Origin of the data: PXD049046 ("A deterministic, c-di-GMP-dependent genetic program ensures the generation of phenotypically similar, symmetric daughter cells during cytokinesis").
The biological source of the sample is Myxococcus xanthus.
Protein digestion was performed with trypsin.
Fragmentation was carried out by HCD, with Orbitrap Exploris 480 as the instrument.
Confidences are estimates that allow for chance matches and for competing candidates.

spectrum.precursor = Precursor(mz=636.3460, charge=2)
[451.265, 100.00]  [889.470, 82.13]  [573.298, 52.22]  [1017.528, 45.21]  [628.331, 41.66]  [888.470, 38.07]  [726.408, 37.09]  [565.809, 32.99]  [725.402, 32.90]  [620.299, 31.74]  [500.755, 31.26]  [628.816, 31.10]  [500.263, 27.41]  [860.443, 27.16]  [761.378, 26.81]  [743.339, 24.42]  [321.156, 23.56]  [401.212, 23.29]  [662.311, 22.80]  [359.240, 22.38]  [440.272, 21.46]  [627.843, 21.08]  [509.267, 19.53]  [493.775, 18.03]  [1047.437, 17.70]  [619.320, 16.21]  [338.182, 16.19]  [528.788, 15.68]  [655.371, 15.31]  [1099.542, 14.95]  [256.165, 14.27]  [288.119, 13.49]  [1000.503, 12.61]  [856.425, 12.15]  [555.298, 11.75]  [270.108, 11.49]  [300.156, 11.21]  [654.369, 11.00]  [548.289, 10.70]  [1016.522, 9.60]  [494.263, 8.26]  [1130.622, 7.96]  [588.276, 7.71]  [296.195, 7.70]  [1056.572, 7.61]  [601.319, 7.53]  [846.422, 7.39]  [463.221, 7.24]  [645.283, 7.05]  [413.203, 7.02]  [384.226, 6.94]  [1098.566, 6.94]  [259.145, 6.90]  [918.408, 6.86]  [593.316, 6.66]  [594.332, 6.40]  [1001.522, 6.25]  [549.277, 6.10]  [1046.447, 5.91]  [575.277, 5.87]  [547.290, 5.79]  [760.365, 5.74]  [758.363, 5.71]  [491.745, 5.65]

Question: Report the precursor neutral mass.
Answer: Neutral mass = 2 × (m/z − 1.00728) = 1270.677 Da.

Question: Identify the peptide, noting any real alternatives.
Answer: AAIQYAVDHKR
Reliability: 0.99
Other candidates: none in contention

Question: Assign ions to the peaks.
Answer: b3 at 256.165, b4 at 384.226, y3 at 440.272, y8-NH3^2+ at 500.263, b5 at 547.290, y4 at 555.298, p-NH3^2+ at 627.843, y5 at 654.369, y6 at 725.402, y7 at 888.470, y8 at 1016.522
Probably mixed in: DTPVVVSGGANEK (2+, m/z 636.82): b4 at 413.203, y6 at 575.277, y7 at 662.311, y8 at 761.378, y9 at 860.443, y11 at 1056.572